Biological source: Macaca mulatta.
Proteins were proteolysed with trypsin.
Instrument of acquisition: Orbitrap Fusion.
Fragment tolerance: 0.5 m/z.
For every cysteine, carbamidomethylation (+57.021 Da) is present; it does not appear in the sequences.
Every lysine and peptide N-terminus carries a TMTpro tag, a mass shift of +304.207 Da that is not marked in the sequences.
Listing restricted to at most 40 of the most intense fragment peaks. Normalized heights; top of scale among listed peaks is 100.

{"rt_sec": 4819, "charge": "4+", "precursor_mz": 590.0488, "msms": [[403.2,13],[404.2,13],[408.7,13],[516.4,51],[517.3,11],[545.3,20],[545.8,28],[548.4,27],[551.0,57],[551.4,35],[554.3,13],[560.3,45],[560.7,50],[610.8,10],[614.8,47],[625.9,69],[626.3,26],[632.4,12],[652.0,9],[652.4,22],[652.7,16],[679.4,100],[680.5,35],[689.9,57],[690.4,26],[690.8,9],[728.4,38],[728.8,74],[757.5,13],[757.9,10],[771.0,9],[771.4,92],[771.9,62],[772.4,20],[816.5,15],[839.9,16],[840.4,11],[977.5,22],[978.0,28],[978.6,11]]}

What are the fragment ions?
403.2 y3 +LDR, 516.4 y4 +L, 679.4 y5 +Y, 816.5 y6 +H, 554.3 y8++ +QY, 977.5 y15++, 632.4 b3 +VPM, 625.9 b8++, 689.9 b9++ +Q, 771.4 b10++ +Y, 839.9 b11++ +H, 614.8 b12+++ +Y, 728.4 b15+++ +LLD, 652.4 y15+++ or b13+++, 517.3 y4 M+1, 680.5 y5 M+1

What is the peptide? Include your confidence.
VPMMSREDQYHYLLDR
Confidence in the match: 99%

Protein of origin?
Serpin family A member 5 (SERPINA5, A0A5F8AF89), residues 336 to 351; number of other genes with the same peptide: 2.